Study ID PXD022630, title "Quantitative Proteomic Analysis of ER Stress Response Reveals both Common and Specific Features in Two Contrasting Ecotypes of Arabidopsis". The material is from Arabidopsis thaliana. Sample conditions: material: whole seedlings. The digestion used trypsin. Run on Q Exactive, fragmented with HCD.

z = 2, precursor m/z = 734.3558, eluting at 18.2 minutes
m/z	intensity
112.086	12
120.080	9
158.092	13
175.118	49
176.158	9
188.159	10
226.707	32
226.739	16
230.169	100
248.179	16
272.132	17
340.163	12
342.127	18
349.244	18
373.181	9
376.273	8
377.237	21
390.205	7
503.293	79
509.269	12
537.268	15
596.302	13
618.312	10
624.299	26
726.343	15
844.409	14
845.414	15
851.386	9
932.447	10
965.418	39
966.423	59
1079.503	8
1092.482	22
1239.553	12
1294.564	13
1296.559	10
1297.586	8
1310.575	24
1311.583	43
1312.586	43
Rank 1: [+229.1629]-FC[+57.0215]SPEDLTNR - very strong
Mods: a TMT 6/10/11-plex tag on the N-terminus and carbamidomethylation on C2
Calculated mass: 1466.7027 Da
Bonds covered: 7 of 9
Observed mass: 1466.697 Da
Residues whose order the peaks leave open: P4-E5, T8-N9
Assignments:
y1	175.118
y3	390.205
y4	503.293
y5	618.312
y7	844.409
b1	377.237
b2	537.268
b3	624.299
b6	965.418
y1-17	158.092
y2-17	272.132
y3-17	373.181
a1	349.244
a2	509.269
a3	596.302
internal-PED	342.127
Imm-R-17	112.086
Imm-F	120.080
whole tag	230.169